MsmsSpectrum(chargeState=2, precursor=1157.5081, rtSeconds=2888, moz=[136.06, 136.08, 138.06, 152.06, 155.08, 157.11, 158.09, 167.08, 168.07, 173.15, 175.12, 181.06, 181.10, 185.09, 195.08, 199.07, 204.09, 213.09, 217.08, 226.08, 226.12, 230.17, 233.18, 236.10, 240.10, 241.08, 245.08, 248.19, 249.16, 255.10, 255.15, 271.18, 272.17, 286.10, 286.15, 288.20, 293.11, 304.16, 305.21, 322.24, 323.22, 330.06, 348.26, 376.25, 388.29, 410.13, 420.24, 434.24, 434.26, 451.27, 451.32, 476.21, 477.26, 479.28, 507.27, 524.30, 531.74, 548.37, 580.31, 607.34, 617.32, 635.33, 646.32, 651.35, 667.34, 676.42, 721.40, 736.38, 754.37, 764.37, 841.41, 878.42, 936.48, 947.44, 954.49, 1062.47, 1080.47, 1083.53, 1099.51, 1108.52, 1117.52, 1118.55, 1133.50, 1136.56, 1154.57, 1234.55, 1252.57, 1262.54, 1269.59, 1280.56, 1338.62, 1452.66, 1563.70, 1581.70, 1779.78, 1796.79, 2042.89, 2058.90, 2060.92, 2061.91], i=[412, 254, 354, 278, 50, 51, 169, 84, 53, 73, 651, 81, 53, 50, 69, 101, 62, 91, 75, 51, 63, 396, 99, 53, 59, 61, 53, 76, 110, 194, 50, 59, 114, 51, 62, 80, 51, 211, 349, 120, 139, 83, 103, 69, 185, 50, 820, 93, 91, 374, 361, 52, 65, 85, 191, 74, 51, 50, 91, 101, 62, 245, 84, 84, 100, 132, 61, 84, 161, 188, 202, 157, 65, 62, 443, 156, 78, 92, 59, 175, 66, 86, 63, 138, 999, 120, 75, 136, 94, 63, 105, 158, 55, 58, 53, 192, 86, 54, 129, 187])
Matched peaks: y1 +R (175.12); y2 +I (288.20); y3 +Y (451.27); y4 +E (580.31); y5 +S (667.34); y6 +S (754.37); y7 +S (841.41); y8 +L (954.49); y9 +E (1083.53); y10 +A (1154.57); y11 +D (1269.59); b1 +(tmtpro)-D (420.24); b2 +S (507.27); b3 +Q (635.33); b4 +E (764.37); b5 +N (878.42); y1-H2O (157.11); y1-NH3 (158.09); y2-NH3 (271.18); y3-NH3 (434.24); y8-H2O (936.48); y10-H2O (1136.56); y11-NH3 (1252.57); y12-H3PO4 (1338.62); y13-H3PO4 (1452.66); y14-H3PO4 (1581.70); y16-H3PO4 (1796.79); b3-H2O (617.32); b6-H3PO4 (947.44); b7-H3PO4 (1062.47); b8-H3PO4 (1133.50); b9-H3PO4 (1262.54); a2 (479.28); a3 (607.34); a4 (736.38); precursor-H3PO4++ (1108.52); int SE-H2O (199.07); int SE (217.08); int EY (293.11); Y immonium (136.08); whole tag (305.21)
Match: (tmtpro)-DSQENS(ph)DAELSSSEYIR, probability 0.99
Modifications: a TMTpro tag on the N-terminus and phosphorylation on S6
Theoretical neutral mass: 2312.9970 Da
Bond coverage: 16 of 16
Protein match: Chromosome alignment-maintaining phosphoprotein 1 (Champ1, Q8K327)
Residues: 612-628
Taxon: Mus musculus
Measured neutral mass: 2313.002 Da
Residues the ladder does not order: none

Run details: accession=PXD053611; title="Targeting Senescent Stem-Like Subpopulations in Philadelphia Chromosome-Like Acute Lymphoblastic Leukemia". The sample derives from Mus musculus. Experimental condition: run type: fraction series; material: leukemia cells from xenograft; health: CRLF2-rearranged Ph-like B-cell acute lymphoblastic leukemia; treatment: ruxolitinib in vivo; extract: TiO2 phosphopeptide enrichment; mixed channels: ruxolitinib 0, 3, 7, 28, 56 days in two xenograft models; fraction: 5. Digestion of the proteins employed trypsin. Instrument used: Q Exactive HF. Fragmentation used: HCD.